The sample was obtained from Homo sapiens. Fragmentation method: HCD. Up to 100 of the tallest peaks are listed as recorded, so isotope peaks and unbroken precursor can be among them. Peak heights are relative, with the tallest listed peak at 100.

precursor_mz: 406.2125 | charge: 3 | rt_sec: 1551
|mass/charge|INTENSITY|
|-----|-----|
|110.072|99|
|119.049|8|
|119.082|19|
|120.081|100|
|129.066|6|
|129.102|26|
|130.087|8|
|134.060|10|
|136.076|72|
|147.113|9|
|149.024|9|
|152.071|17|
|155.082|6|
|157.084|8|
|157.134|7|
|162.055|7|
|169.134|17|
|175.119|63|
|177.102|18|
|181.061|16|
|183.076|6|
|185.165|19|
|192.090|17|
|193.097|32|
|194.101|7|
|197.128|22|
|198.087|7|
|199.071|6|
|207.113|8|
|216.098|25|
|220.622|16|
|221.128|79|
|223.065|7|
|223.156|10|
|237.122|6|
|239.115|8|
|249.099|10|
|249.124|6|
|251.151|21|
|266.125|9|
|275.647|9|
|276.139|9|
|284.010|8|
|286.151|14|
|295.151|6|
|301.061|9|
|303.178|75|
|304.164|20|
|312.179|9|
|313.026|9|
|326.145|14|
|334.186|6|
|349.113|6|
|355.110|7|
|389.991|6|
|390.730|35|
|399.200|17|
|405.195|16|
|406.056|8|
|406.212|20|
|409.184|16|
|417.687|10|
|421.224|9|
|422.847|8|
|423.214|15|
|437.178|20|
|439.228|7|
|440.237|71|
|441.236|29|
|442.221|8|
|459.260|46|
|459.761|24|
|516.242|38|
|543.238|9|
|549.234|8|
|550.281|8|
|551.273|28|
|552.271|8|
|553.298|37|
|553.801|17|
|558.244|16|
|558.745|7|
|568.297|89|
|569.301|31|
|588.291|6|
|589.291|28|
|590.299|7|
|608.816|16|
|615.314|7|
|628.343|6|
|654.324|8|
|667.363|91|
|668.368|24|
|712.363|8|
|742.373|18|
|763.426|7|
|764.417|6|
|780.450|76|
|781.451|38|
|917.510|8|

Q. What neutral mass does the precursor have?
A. 1215.616 Da, found by subtracting 1.00728 from the m/z and multiplying the difference by 3.

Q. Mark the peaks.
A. Imm-H at 110.072; y5+ at 667.363; y4+ at 568.297; y6+ at 780.450; y2+ at 303.178; y3+ at 440.237; y1+ at 175.119; y7++ at 459.260; y6+ iso1 at 781.451; y9++ at 553.298; y6++ at 390.730; y4+ iso1 at 569.301; y3+ iso1 at 441.236; y4-NH3+ at 551.273; y5+ iso1 at 668.368; y7++ iso1 at 459.761; int(HL) at 251.151; b4+ at 437.178; p+++ at 406.212; y9++ iso1 at 553.801; b2-H2O+ at 181.061; a4+ at 409.184; y3++ at 220.622; p++ at 608.816; y3-NH3+ at 423.214; y2-NH3+ at 286.151; int(STH) at 326.145; int(HL-CO) at 223.156; y4-NH3++ at 276.139; int(QH) at 266.125; int(TH) at 239.115; y7+ at 917.510; y4-NH3+ iso1 at 552.271; y6-NH3+ at 763.426; int(STHL) at 439.228; b2+ at 199.071; y5++ at 334.186

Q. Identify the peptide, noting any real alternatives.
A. (-17.03)-QSTHLVQHQR
P(correct): 99%

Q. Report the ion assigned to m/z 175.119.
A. Ion y1+ is the peak at m/z 175.119: the last residue (R), charge 1+.

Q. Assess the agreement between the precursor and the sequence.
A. The calculated m/z comes out at 406.2109, for an error of +3.9 ppm.